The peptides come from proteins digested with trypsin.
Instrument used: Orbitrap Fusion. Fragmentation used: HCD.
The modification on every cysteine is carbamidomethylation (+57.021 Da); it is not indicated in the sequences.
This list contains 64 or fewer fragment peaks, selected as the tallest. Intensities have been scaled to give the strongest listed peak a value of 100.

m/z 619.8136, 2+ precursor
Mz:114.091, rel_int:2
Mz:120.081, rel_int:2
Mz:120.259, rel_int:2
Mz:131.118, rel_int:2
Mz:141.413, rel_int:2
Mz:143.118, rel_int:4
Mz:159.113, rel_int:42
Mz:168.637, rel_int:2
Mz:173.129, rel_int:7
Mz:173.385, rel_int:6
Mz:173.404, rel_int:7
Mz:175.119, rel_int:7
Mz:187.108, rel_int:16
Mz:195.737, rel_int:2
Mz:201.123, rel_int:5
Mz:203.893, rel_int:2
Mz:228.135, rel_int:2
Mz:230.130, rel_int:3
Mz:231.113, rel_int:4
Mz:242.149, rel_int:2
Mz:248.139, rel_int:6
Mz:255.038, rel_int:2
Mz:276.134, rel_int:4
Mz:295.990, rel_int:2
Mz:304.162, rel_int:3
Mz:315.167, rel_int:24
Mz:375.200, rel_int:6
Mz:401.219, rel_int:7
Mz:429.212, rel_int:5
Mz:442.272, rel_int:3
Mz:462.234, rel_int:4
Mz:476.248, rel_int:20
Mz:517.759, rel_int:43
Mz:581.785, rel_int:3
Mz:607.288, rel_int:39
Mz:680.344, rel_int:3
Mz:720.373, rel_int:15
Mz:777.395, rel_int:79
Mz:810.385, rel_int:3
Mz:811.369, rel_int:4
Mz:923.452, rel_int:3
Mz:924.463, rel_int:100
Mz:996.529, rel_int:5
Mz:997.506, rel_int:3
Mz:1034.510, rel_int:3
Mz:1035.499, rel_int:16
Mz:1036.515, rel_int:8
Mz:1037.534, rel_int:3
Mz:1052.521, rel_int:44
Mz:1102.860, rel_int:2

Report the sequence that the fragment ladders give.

The 2+ precursor at m/z 619.8136 corresponds to a neutral mass of 1237.613 Da.

With water plus a proton (19.018) as the starting point, the y ladder from the C-terminus reads:
y1 175.119: +156.101 = R
y2 304.162: +129.043 = E
y3 375.200: +71.038 = A
y4 476.248: +101.048 = T
y5 607.288: +131.040 = M
y6 720.373: +113.085 = L/I
y7 777.395: +57.022 = G
y8 924.463: +147.068 = F
y9 1052.521: +128.058 = Q
What remains between the final y ion and the whole peptide (MH+)? 186.10 = a mass that would fit W, or S + V

Take a proton (1.007) as the start and read the b series from the N-terminus:
b2 187.108: +186.101 = a mass that would fit S + V
b3 315.167: +128.059 = Q
b4 462.234: +147.067 = F

The steps fix <gap 186.101>QFGLMTAER, where a mass stands for residues that they leave open. I and L are not distinguished.

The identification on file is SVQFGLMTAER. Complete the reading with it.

186.101: SV, 186.100 by calculation
Total: 1237.613 Da calculated, 1237.613 Da from the precursor.

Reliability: secure
Peak labels:
120.081  imm. F
159.113  a2
175.119  y1
187.108  b2
228.135  internal VQ
248.139  internal QF-CO
276.134  internal QF
304.162  y2
315.167  b3
375.200  y3
462.234  b4
476.248  y4
517.759  y9-H2O++
607.288  y5
720.373  y6
777.395  y7
924.463  y8
1034.510  y9-H2O
1035.499  y9-NH3
1052.521  y9